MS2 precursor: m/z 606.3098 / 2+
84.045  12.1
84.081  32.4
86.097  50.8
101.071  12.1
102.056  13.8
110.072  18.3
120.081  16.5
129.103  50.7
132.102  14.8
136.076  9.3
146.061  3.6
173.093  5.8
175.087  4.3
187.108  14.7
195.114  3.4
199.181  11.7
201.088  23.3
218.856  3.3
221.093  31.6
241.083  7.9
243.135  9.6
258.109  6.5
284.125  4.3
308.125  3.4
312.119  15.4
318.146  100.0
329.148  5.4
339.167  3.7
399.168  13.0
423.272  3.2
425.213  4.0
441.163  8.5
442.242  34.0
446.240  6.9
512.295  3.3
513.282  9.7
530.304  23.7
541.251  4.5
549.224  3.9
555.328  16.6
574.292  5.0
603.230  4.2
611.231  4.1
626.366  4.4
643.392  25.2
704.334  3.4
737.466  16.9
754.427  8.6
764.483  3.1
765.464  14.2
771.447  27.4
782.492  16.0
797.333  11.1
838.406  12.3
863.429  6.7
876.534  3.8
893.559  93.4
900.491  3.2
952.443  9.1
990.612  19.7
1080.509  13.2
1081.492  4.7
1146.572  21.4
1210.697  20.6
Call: (pyro)-QEAEQLRNQI, fairly confident
Precursor mass error: +8.9 ppm | Share of listed intensity explained: 30% | Precursor neutral mass: 1210.605 Da | Order not fixed by the main ion series: Q1-E2
Peak assignments: 84.045 = a1 | 86.097 = imm L/I | 101.071 = imm Q | 102.056 = imm E | 132.102 = y1 | 241.083 = b2 | 243.135 = y2-NH3 | 284.125 = a3 | 312.119 = b3 | 329.148 = internal-AEQ | 441.163 = b4 | 512.295 = y4-H2O | 513.282 = y4-NH3 | 530.304 = y4 | 626.366 = y5-NH3 | 643.392 = y5 | 754.427 = y6-NH3 | 771.447 = y6 | 838.406 = b7 | 900.491 = y7 | 952.443 = b8 | 1080.509 = b9

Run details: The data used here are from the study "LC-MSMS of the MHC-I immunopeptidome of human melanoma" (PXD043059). Source species: Homo sapiens. Sample details: extract: MHC class I immunoprecipitated peptides. The spectra come from peptides that were not subjected to protease digestion. Analysis was carried out on orbitrap.